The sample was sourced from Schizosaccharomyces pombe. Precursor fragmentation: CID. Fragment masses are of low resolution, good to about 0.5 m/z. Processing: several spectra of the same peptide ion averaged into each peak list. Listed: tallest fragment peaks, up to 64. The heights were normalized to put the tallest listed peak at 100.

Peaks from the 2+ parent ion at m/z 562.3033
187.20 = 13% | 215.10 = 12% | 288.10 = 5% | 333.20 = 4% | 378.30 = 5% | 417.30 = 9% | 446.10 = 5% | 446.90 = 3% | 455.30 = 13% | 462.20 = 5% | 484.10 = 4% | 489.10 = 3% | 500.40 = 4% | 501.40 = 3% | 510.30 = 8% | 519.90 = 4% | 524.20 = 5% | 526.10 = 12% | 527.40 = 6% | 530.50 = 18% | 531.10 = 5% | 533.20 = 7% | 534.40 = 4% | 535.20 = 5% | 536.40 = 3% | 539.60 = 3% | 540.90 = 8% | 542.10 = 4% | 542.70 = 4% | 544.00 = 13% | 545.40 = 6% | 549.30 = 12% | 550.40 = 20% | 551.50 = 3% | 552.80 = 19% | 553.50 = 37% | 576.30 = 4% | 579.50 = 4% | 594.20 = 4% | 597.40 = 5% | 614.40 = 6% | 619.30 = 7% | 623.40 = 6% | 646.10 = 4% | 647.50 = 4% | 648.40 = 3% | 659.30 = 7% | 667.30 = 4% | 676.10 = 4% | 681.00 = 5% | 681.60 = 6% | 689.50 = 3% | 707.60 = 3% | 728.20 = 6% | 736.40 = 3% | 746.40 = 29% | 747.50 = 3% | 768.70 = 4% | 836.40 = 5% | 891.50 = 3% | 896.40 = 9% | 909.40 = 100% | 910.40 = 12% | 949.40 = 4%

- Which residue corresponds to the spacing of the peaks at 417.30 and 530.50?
  Between the peaks lies a gap of 113.20, matching leucine or isoleucine (L/I), for which the residue mass is 113.08.

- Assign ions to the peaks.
  288.10: y2; 417.30: y3; 530.50: y4; 659.30: y5; 746.40: y6; 909.40: y7; 455.30: y7^2+; 215.10: b2; 378.30: b3; 594.20: b5; 836.40: b7; 949.40: b8; 891.50: y7-18; 576.30: b5-18; 187.20: a2; 553.50: precursor-18^2+; 747.50: y6 iso1; 910.40: y7 iso1

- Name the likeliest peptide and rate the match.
  TLYSEIEIR
Confidence: 0.99